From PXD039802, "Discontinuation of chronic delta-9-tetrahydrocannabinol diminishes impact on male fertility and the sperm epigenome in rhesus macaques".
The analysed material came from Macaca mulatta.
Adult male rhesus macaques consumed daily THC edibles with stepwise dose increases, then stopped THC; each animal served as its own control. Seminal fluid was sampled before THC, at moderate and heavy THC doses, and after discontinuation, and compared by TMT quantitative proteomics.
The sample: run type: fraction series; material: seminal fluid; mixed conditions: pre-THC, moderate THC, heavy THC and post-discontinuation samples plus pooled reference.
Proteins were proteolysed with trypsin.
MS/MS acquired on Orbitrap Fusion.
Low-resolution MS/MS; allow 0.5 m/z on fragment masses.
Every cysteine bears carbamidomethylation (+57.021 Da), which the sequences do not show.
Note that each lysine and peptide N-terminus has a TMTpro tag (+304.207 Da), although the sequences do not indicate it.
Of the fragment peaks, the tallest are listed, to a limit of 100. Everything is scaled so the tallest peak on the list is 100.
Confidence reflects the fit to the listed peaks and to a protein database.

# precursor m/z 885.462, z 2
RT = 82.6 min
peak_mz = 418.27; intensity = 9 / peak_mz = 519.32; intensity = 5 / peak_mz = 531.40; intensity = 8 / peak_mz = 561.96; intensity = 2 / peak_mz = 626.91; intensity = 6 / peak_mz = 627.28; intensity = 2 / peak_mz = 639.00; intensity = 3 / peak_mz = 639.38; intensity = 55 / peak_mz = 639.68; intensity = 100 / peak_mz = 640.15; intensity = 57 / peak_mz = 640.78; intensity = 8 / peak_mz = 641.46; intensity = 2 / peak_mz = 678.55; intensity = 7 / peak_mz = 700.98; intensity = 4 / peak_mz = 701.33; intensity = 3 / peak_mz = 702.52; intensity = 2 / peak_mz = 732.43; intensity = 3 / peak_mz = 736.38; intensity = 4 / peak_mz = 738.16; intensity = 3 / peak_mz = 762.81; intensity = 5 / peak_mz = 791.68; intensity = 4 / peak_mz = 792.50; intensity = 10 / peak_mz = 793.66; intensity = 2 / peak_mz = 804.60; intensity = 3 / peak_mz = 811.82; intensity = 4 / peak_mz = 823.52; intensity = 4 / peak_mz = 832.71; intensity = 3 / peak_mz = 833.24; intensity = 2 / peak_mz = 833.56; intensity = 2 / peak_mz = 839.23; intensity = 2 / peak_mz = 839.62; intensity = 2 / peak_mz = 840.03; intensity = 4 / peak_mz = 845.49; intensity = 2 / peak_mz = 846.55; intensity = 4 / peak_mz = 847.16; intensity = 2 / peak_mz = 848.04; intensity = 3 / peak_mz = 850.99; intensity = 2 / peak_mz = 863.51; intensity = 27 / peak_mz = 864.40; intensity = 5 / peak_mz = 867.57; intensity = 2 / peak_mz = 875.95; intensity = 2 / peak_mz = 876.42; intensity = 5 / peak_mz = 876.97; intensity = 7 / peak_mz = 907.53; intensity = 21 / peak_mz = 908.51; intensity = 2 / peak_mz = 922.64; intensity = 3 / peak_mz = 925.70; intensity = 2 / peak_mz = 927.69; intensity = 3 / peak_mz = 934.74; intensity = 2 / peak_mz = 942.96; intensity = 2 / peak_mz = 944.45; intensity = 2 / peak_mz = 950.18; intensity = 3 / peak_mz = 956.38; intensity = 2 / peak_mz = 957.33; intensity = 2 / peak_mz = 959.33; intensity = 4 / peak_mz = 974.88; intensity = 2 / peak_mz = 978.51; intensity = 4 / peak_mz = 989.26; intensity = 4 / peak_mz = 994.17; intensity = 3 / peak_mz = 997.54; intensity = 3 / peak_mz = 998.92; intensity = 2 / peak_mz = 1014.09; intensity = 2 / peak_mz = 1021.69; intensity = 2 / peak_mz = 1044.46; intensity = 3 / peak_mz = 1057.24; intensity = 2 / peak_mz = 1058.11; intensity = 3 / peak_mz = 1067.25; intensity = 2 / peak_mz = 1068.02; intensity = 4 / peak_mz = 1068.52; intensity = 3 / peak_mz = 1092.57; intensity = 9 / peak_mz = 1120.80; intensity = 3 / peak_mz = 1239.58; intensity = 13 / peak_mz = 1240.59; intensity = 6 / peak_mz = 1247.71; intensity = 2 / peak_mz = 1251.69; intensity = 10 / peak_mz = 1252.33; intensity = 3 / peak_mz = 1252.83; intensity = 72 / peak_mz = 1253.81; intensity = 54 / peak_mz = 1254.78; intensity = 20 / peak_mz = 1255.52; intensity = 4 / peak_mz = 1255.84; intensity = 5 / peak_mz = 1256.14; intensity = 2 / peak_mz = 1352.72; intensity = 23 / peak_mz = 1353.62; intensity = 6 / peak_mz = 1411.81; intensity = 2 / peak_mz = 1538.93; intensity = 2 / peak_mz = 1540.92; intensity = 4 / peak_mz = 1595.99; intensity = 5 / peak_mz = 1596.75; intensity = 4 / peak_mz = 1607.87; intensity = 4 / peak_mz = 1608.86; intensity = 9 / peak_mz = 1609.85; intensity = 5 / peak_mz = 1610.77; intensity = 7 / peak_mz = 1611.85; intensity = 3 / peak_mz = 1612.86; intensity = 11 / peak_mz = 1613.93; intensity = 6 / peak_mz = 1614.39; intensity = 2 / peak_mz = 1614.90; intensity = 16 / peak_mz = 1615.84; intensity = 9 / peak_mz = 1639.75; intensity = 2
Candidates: {"LLFNDNTECLAR": "near certain"}
Elemental formula: C70[13C]7H125N19[15N]2O24S
Cleavages seen: 9 of 11
Order taken from the database: T7-E8, L10-A11
Assignments: 519.32 y4, 863.51 y7, 978.51 y8, 1092.57 y9, 1239.58 y10, 1352.72 y11, 418.27 b1, 531.40 b2, 678.55 b3, 792.50 b4, 907.53 b5, 1021.69 b6, 1251.69 b8, 1411.81 b9, 1595.99 b11, 732.43 y6-NH3, 845.49 y7-H2O, 793.66 b4 isotope, 864.40 y7 isotope, 908.51 b5 isotope, 1240.59 y10 isotope, 1353.62 y11 isotope